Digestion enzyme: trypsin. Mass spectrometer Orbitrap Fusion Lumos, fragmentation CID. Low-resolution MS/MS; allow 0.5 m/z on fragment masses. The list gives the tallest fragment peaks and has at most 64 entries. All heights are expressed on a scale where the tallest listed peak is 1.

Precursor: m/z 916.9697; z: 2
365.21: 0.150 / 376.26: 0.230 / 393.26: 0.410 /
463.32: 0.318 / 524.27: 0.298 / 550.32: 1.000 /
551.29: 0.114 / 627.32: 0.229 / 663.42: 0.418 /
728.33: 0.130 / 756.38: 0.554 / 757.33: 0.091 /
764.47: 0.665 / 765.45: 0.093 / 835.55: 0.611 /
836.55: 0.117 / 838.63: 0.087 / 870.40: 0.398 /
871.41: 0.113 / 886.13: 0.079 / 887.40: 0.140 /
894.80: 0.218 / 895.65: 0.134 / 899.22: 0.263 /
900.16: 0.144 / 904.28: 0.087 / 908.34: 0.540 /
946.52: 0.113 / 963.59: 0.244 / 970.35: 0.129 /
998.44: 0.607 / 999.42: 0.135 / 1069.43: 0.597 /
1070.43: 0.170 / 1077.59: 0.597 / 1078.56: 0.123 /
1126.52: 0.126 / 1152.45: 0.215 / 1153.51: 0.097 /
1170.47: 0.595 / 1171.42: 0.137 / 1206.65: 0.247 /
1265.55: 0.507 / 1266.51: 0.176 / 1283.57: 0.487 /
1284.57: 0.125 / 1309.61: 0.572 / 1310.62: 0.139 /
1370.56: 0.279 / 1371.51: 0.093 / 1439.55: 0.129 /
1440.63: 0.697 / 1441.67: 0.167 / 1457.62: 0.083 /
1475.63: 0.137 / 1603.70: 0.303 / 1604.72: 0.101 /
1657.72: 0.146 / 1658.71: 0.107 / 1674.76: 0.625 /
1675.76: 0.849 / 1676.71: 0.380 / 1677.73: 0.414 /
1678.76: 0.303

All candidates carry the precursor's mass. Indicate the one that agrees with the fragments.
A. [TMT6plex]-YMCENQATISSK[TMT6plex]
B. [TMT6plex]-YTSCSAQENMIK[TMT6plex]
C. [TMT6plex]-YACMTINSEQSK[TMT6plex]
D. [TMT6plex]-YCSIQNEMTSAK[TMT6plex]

Chosen: A ([TMT6plex]-YMCENQATISSK[TMT6plex]). b and y ions matched: 22 for A, 5 for B, 7 for C and 5 for D.

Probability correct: 0.99
Matched peaks:
550.32,y3
1440.63,y11
764.47,y5
835.55,y6
998.44,b6
1069.43,b7
1077.59,y8
1170.47,b8
1309.61,y10
756.38,b4
908.34,parent-H2O(2+)
1265.55,b9-H2O
1283.57,b9
663.42,y4
393.26,b1
870.40,b5
463.32,y2
524.27,b2
1370.56,b10
1206.65,y9
963.59,y7
376.26,y1
627.32,b3
1152.45,b8-H2O
1266.51,b9-H2O+i
1070.43,b7+i
1441.67,y11+i
365.21,a1
1310.62,y10+i
1171.42,b8+i
999.42,b6+i
728.33,a4
1439.55,b11-H2O
1284.57,b9+i
1078.56,y8+i
836.55,y6+i
551.29,y3+i
871.41,b5+i
946.52,y7-NH3
765.45,y5+i
1371.51,b10+i
757.33,b4+i
1457.62,b11